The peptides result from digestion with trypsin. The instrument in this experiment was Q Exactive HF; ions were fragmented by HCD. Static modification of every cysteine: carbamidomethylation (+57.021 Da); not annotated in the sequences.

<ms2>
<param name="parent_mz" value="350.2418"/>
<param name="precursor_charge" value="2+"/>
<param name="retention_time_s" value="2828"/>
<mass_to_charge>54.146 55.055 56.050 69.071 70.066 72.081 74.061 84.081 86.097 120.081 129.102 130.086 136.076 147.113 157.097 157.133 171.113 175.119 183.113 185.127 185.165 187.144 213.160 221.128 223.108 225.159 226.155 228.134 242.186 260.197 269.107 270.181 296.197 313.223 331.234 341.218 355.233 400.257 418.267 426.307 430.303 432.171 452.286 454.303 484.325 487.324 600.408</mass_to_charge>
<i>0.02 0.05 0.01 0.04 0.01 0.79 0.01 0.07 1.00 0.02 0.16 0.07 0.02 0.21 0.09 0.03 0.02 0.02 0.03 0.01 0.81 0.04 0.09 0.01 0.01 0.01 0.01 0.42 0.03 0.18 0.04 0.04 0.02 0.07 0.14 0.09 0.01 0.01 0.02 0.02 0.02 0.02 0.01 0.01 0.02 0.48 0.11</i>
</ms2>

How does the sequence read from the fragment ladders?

The precursor at m/z 350.2418, charge 2+, has a neutral mass of 698.469 Da.

In the y series, reading runs from the C-terminus and begins at water plus a proton (19.018):
y1 147.113: +128.095 = K
y2 260.197: +113.084 = L/I
y3 331.234: +71.037 = A
y4 430.303: +99.069 = V
y5 487.324: +57.021 = G
y6 600.408: +113.084 = L/I
From the last y ion to the intact peptide (MH+): 99.07 = V

b ladder (N-terminus first), start = proton (1.007):
b2 213.160: +212.153 = a mass that would fit L/I + V
b3 270.181: +57.021 = G

Result: VIGVALK, 698.469 Da (calculated). Caveat: nothing in these steps tells L from I.

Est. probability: 99%
Annotation: 72.081 = immonium V, 84.081 = immonium K-NH3, 86.097 = immonium L/I, 129.102 = y1-H2O+, 130.086 = y1-NH3+, 147.113 = y1+, 157.097 = int GV, 157.133 = int AL-CO, 171.113 = int IG, 185.127 = int AL, 185.165 = a2+, 213.160 = b2+, 228.134 = int GVA, 242.186 = a3+, 260.197 = y2+, 270.181 = b3+, 313.223 = y3-H2O+, 331.234 = y3+, 341.218 = int IGVA, 430.303 = y4+, 487.324 = y5+, 600.408 = y6+